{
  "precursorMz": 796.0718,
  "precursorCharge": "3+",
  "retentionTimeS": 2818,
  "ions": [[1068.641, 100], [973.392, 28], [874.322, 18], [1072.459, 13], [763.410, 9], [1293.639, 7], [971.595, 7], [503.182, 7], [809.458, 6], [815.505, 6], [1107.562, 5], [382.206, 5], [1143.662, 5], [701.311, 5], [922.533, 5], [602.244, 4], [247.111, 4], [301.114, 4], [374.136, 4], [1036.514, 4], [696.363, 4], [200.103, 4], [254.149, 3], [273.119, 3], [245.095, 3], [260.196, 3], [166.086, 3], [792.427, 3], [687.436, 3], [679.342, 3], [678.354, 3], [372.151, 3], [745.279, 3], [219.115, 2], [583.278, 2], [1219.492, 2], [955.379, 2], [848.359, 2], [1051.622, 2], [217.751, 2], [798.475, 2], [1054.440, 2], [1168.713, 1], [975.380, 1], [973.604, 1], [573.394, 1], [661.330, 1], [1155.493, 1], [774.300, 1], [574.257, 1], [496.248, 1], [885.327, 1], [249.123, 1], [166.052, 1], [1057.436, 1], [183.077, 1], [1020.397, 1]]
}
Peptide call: AQGDPM(ox)EEVVM(ox)VPGVQNSLLLK
Match confidence: confident, 99%
Other contenders: n/a
Calculated mass: 2385.1920 Da | Cleavages seen: 13 of 21 | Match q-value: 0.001 | Protein: Collagen alpha-1(XIV) chain (Col14a1, B7ZNH7) | Species: Mus musculus | Observed mass: 2385.194 Da | Residues the ladder does not order: A1-Q2, G3-D4, P5-E7, G14-V15, S18-L20, L21-K22
Ions assigned: y10 = 1068.641 | b9 = 973.392 | b8 = 874.322 | b10 = 1072.459 | y9 = 971.595 | internal PM(ox)EE = 503.182 | y7 = 815.505 | internal PGVQ = 382.206 | internal PM(ox)EEV = 602.244 | internal VM(ox) = 247.111 | internal QGD = 301.114 | internal PM(ox)E = 374.136 | b2 = 200.103 | internal VPG = 254.149 | internal PM(ox) = 245.095 | y2 = 260.196 | y6 = 687.436 | b4 = 372.151 | b7 = 745.279 | internal VM(ox)-CO = 219.115 | internal PGVQNS = 583.278 | b11 = 1219.492 | b9-H2O = 955.379 | y10-NH3 = 1051.622 | y7-NH3 = 798.475 | b10-H2O = 1054.440 | y5 = 573.394 | b11-CH4SO = 1155.493 | internal PGVQN = 496.248 | b2-NH3 = 183.077

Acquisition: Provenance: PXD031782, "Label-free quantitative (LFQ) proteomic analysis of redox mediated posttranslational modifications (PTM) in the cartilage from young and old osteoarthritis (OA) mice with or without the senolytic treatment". Sample origin: Mus musculus. The study asks whether intra-articular senolytic treatment (UBX0101, a p53/MDM2 interaction inhibitor) changes oxidative post-translational modifications (advanced glycation and lipoxidation end products) and protein abundance in knee joint cartilage of young and aged mice with surgically induced osteoarthritis. Young (10 week) and aged (19 month) male mice received anterior cruciate ligament transection and then vehicle or UBX0101 injections, and cartilage proteins were analysed by label-free proteomics. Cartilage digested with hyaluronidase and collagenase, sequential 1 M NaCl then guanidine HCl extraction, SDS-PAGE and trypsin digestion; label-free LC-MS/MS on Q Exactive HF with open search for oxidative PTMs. Recorded for this sample: strain: C57BL/6; material: knee joint cartilage; health: osteoarthritis (anterior cruciate ligament transection). Cleaved with trypsin. Acquired on Q Exactive HF.